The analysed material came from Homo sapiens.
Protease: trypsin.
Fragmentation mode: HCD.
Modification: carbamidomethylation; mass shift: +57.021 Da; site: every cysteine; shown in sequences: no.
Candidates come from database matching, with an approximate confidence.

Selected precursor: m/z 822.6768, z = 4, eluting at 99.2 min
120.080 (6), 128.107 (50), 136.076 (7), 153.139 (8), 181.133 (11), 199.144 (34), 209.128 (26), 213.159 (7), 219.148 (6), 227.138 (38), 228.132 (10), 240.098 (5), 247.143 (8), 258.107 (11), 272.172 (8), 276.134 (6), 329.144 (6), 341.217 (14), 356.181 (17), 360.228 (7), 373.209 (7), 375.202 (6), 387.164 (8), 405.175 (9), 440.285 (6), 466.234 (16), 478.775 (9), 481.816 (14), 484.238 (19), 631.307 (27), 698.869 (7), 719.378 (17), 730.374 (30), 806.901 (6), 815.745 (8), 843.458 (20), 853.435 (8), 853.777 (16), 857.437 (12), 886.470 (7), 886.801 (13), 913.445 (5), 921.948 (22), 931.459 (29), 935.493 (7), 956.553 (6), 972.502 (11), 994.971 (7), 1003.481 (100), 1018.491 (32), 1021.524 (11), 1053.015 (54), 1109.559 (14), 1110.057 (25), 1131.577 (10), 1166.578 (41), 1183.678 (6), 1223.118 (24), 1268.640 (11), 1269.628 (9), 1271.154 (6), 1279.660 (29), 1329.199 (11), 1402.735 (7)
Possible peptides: {"(ac)-LAEQFVLLNLVYETTDKHLSPDGQYVPR": "99%"}
PTMs: acetylation on the N-terminus; Formula: C150H231N37O46; Calculated monoisotopic mass: 3286.6874 Da; Species: Homo sapiens; Neutral mass: 3286.678 Da
Fragment ions:
| m/z | ion |
|---|---|
| 1003.481 | y17++ |
| 1053.015 | y18++ |
| 128.107 | a1 |
| 1166.578 | y20++ |
| 227.138 | b2 |
| 199.144 | a2 |
| 1018.491 | y9 |
| 730.374 | b6 |
| 1279.660 | y22++ |
| 931.459 | y8 |
| 631.307 | b5 |
| 209.128 | b2-H2O |
| 1110.057 | y19++ iso1 |
| 1223.118 | y21++ |
| 921.948 | y16++ |
| 843.458 | b7 |
| 484.238 | b4 |
| 356.181 | b3 |
| 719.378 | y6 |
| 466.234 | y8++ |
| 1109.559 | y19++ |
| 341.217 | internal-LLN |
| 886.801 | y23+++ iso1 |
| 857.437 | y15++ |
| 1329.199 | y23++ |
| 1268.640 | y11 |
| 258.107 | internal-EQ |
| 228.132 | internal-LN |
| 1131.577 | y10 |
| 405.175 | internal-EQF |
| 815.745 | y21+++ |
| 272.172 | y2 |
| 853.435 | y22+++ |
| 387.164 | internal-EQF-H2O |
| 247.143 | internal-FV |
| 935.493 | y24+++ |
| 698.869 | y12++ |
| 994.971 | y17-NH3++ |
| 886.470 | y23+++ |
| 136.076 | Imm-Y |
| 360.228 | internal-FVL |
| 1402.735 | y24++ |
| 213.159 | internal-VL |
| 956.553 | b8 |
| 1183.678 | b10 |
| 219.148 | internal-FV-CO |
| 806.901 | y14++ |
| 375.202 | internal-QFV |
| 276.134 | internal-QF |
| 1271.154 | y22-NH3++ |
| 329.144 | internal-AEQ |
| 440.285 | internal-VLLN |
| 120.080 | Imm-F |
| 913.445 | y8-H2O |
| 240.098 | internal-EQ-H2O |